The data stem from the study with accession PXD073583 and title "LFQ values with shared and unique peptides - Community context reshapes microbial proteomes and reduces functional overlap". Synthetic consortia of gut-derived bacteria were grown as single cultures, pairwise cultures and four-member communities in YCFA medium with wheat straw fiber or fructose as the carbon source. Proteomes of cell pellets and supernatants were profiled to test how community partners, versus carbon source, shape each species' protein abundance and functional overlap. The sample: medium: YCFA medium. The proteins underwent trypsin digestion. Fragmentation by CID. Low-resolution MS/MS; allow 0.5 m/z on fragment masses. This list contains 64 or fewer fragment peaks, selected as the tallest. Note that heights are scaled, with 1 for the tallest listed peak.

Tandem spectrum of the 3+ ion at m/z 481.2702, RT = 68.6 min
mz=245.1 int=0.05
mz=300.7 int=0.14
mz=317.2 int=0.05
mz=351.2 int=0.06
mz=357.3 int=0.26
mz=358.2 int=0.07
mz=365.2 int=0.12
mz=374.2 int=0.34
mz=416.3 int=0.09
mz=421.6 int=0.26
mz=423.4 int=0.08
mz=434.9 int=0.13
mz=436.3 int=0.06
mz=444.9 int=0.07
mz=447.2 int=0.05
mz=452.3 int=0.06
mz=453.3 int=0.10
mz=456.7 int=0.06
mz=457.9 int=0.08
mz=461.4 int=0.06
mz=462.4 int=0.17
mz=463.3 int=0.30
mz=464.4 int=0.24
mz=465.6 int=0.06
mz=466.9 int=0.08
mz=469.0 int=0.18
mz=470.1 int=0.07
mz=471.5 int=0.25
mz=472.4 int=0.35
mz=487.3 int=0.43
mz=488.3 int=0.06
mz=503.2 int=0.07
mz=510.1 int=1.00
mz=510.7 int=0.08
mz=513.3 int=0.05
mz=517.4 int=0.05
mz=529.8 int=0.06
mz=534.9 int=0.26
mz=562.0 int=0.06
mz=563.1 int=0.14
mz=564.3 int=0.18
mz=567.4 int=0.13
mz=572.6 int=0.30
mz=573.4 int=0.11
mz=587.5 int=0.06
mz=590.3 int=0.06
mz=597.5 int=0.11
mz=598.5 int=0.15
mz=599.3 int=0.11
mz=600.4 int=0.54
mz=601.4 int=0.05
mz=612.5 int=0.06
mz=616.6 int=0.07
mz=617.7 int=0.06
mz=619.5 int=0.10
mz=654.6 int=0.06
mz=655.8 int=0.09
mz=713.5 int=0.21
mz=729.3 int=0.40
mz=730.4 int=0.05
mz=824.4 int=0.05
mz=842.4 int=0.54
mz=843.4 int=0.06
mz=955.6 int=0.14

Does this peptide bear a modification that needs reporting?
Modifications to report: none.

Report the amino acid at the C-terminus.
Lysine (K).

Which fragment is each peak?
y3 317.2
y4 374.2
y5 487.3
y6 600.4
y7 713.5
y7²⁺ 357.3
y12²⁺ 655.8
b2 245.1
b4 503.2
b6 729.3
b6²⁺ 365.2
b7 842.4
b8 955.6
b7-H2O 824.4
y6²⁺ or b5²⁺ 300.7
b7²⁺ or y8²⁺ 421.6
b9²⁺ or y10²⁺ 534.9
y5 13C 488.3
y6 13C 601.4
b6 13C 730.4
b7 13C 843.4

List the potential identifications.
MIEEPELIIGGLK - near certain

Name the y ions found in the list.
y3, y4, y5, y6, y7 and y12.

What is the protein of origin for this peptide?
Ion-translocating oxidoreductase complex subunit C (rnfC, A0A1M6EGY8, Butyrivibrio fibrisolvens), residues 176 to 188.

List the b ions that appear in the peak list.
b2, b4, b6, b7 and b8.

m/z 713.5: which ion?
m/z 713.5 corresponds to y7, i.e. the last 7 residues (LIIGGLK), charge 1+.